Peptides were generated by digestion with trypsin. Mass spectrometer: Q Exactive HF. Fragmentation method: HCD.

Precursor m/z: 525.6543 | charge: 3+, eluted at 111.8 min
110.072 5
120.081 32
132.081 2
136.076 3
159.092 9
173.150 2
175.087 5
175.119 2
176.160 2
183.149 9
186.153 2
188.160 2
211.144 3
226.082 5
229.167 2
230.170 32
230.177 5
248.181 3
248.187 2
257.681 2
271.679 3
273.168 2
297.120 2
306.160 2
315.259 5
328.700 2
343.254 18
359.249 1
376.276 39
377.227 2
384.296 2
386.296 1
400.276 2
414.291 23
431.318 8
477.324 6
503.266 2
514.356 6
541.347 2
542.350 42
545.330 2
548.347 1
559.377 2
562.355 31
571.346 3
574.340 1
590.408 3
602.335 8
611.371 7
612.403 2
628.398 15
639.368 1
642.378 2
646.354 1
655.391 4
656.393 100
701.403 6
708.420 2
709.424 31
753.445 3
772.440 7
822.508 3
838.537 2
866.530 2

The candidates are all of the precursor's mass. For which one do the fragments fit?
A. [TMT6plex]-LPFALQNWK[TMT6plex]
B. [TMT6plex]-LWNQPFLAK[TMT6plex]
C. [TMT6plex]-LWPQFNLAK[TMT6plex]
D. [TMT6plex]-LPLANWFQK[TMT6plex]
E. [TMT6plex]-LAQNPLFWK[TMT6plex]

(E)
The counts of b and y ions that match are 3 for A, 2 for B, 2 for C, 2 for D and 10 for E.

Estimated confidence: secure
Explained peaks: 120.081 imm(F), 159.092 imm(W), 183.149 PL-CO internal, 211.144 PL internal, 230.170 cleaved tag, 273.168 y2-NH3++, 315.259 a1, 343.254 b1, 359.249 y1-NH3, 376.276 y1, 386.296 a2, 414.291 b2, 514.356 a3, 542.350 b3, 545.330 y2-NH3, 562.355 y2, 628.398 a4, 639.368 b4-NH3, 656.393 b4, 709.424 y3, 753.445 b5, 822.508 y4, 838.537 a6, 866.530 b6